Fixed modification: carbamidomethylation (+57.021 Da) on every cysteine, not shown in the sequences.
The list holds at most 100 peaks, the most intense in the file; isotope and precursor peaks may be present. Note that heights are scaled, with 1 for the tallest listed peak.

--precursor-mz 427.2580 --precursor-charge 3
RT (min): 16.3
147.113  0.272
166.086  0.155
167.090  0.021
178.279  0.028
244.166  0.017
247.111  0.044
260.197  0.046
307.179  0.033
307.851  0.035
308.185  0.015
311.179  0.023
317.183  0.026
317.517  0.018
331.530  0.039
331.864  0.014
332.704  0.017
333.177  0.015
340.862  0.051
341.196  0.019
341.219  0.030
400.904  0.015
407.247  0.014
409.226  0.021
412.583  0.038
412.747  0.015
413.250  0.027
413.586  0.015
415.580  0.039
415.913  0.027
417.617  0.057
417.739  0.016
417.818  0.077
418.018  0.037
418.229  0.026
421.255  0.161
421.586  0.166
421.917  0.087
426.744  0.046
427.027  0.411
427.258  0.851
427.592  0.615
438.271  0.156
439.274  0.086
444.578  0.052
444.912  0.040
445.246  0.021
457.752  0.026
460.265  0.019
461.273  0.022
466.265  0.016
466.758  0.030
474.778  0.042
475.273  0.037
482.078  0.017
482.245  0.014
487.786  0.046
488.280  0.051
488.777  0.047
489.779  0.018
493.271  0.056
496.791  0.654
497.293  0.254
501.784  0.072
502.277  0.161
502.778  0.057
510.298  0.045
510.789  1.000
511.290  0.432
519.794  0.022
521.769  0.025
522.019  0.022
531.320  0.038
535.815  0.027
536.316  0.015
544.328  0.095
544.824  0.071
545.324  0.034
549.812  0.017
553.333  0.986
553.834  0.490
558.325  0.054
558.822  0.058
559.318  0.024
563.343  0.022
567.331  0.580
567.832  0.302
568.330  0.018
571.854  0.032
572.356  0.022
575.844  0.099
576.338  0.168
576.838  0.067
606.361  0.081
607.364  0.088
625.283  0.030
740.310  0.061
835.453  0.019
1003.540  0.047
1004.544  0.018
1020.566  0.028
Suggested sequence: HTRLRTSPALK (high)
PTMs: none; Theoretical neutral mass: 1278.7521 Da; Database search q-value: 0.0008; Neutral mass: 1278.752 Da; Order taken from the database: T2-R5, T6-P8
Marked peaks: 147.113 = y1, 260.197 = y2, 332.704 = b5++, 417.739 = b7-H2O++, 418.229 = b7-NH3++, 421.255 = precursor-H2O+++, 421.586 = precursor-NH3+++, 421.917 = precursor-NH3+++ isotope, 427.258 = precursor+++, 427.592 = precursor+++ isotope, 466.265 = b8-H2O++, 466.758 = b8-NH3++, 475.273 = b8++, 501.784 = b9-H2O++, 502.277 = b9-NH3++, 502.778 = b9-NH3++ isotope, 510.789 = b9++, 511.290 = b9++ isotope, 558.325 = b10-H2O++, 558.822 = b10-NH3++, 559.318 = b10-NH3++ isotope, 563.343 = y10-NH3++, 567.331 = b10++, 567.832 = b10++ isotope, 568.330 = b10++ 2nd isotope, 571.854 = y10++, 572.356 = y10++ isotope, 835.453 = b7-NH3, 1003.540 = b9-NH3, 1004.544 = b9-NH3 isotope, 1020.566 = b9

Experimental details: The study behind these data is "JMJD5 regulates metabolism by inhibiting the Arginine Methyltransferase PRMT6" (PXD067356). The study covers Homo sapiens and Mus musculus. The enzyme used for digestion was trypsin. Peptides were fragmented with HCD and the spectra were recorded on Orbitrap Fusion Lumos.